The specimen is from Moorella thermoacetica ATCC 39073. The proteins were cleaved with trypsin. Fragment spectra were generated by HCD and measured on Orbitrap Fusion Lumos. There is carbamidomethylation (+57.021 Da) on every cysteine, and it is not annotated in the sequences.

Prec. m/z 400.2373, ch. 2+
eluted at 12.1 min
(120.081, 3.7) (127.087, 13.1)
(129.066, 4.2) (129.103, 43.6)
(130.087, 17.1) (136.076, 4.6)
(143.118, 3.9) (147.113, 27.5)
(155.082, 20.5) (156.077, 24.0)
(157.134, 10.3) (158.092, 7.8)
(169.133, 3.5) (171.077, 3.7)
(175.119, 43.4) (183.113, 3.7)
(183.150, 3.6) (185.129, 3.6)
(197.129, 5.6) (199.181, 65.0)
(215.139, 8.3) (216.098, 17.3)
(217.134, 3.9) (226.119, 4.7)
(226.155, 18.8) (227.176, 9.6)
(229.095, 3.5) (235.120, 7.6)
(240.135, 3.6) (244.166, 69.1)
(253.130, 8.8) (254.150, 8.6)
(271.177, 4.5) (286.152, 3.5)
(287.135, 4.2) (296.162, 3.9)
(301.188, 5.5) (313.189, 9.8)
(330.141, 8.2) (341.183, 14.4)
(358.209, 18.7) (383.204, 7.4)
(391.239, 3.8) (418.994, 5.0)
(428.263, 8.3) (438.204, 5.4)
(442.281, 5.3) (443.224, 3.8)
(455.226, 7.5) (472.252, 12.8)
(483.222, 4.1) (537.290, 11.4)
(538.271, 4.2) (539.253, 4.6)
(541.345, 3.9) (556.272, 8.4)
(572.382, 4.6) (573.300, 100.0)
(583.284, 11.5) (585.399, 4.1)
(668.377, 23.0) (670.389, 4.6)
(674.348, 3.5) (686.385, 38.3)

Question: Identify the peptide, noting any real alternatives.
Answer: LLTNNPK
Confidence: 99%

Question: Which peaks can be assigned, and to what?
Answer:
  129.103 y1-H2O
  130.087 y1-NH3
  147.113 y1
  197.129 internal LT-H2O
  199.181 a2
  215.139 internal LT
  216.098 internal TN
  226.155 y2-H2O
  227.176 b2
  229.095 internal NN
  244.166 y2
  330.141 internal TNN
  341.183 y3-NH3
  358.209 y3
  443.224 internal LTNN
  455.226 y4-NH3
  472.252 y4
  556.272 y5-NH3
  573.300 y5
  668.377 y6-H2O
  686.385 y6

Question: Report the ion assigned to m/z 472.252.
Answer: mz=472.252; ion=y4; description=the last 4 residues (NNPK), charge 1+

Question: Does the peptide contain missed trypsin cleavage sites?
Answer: Missed cleavages: none.

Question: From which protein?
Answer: Riboflavin biosynthesis protein RibBA (ribBA, Q2RK05), residues 353 to 359 (other genes whose proteins hold it: 1).

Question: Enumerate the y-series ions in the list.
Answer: y1, y2, y3, y4, y5 and y6.